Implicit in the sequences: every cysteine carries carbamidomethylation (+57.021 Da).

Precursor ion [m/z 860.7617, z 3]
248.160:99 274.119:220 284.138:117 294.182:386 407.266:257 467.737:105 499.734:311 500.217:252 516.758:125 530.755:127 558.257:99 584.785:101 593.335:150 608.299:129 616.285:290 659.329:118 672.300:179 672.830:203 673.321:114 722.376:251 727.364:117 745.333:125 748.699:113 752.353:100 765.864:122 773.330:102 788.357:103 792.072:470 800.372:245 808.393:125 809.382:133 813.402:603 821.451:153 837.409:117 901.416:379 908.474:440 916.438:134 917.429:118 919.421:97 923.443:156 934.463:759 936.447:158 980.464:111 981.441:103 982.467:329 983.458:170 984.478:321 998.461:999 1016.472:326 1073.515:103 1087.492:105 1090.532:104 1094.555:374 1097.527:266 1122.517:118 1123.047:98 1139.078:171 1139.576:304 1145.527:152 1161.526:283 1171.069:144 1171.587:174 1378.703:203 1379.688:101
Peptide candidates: {"AAPPHM(+15.99)DRNPVGNLWSVEADLFK": "fair"}
Marked peaks:
  294.18 y2
  407.27 y3
  593.34 y5
  722.38 y6
  821.45 y7
  908.47 y8
  1094.56 y9
  1378.70 y12
  1171.07 y20 2+
  813.40 y21 3+
  1139.08 y20-CH4SO 2+
  1139.58 y20-CH4SO 2+ iso1

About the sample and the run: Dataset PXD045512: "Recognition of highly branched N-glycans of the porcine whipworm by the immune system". Species of origin: Trichuris suis. Digest: trypsin. Source instrument: Q Exactive.